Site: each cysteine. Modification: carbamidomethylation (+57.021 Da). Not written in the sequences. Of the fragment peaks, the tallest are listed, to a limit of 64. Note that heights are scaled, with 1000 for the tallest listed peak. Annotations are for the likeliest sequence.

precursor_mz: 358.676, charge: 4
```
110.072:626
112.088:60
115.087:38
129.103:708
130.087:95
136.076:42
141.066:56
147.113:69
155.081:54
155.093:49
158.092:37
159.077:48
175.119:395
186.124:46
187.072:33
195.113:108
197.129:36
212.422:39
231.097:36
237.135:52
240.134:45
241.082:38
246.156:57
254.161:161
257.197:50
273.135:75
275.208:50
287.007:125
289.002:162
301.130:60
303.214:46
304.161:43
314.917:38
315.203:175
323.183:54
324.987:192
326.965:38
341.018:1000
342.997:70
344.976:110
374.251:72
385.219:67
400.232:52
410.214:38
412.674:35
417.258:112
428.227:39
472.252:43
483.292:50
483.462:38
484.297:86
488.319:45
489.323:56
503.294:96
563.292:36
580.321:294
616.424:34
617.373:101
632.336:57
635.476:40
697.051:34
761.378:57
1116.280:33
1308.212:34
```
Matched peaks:
mz,ion
175.12,y1
254.16,b2
503.29,y4
374.25,y3
112.09,imm(R-NH3)
632.34,y5
246.16,y2
761.38,y6
323.18,b3-H2O
237.14,b2-NH3
400.23,a4
428.23,b4
410.21,b4-H2O
158.09,y1-NH3
Best match: RPSSGGEEEEKAR (0.99)
Modified residues: none
Cleavages seen: 8 of 12
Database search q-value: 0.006
Taxon: Mus musculus
Measured neutral mass: 1430.675 Da
Residues whose order the peaks leave open: R1-P2, G5-E7

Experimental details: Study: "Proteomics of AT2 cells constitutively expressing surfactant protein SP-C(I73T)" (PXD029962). The sample comes from Mus musculus. Recorded for this sample: strain: C57BL/6J; material: isolated lung alveolar type 2 cells; genotype: Sftpc I73T knock-in (I73T/CreERT). Digestion enzyme: trypsin. Spectra from Q Exactive HF, fragmentation method HCD.